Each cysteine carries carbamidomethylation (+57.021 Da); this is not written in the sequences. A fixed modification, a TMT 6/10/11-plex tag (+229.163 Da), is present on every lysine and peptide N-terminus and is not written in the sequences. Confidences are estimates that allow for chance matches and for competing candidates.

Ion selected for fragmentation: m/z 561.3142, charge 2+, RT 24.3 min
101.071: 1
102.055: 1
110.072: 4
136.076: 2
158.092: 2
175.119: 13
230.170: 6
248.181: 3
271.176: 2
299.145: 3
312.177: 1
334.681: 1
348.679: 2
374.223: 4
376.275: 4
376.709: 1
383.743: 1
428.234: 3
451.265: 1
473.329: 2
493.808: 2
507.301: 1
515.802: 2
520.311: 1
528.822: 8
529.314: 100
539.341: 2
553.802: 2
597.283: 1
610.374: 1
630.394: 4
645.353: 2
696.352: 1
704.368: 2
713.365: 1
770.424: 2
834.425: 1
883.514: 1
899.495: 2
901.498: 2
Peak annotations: 175.119 y(1)+ +R, 630.394 y(6)+, 834.425 b(6)+, 158.092 y(1)-NH3+, 271.176 y(2)-NH3+, 428.234 b(2)-CH4SO+, 770.424 b(6)-CH4SO+, 883.514 b(7)-CH4SO+, 529.314 parent-CH4SO++, 230.170 intact tag
Suggested sequence: M[+15.9949]DGLTALR - 90%
PTMs: oxidation on M1 | Molecular formula: C44[13C]4H85N12[15N]O15S | Monoisotopic mass: 1120.6113 Da | Mass error: +2.2 ppm | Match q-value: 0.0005 | From protein: Protein-glutamate methylesterase/protein-glutamine glutaminase (cheB, A0A6P1ZIT9) | Residues: 66-73 | Taxon: Oceanidesulfovibrio marinus | Observed mass: 1120.614 Da

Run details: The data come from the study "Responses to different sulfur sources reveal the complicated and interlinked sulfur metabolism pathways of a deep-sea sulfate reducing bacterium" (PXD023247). The sample comes from Oceanidesulfovibrio marinus. Peptides were produced with trypsin as the protease. Spectra were recorded on Q Exactive Plus using HCD fragmentation.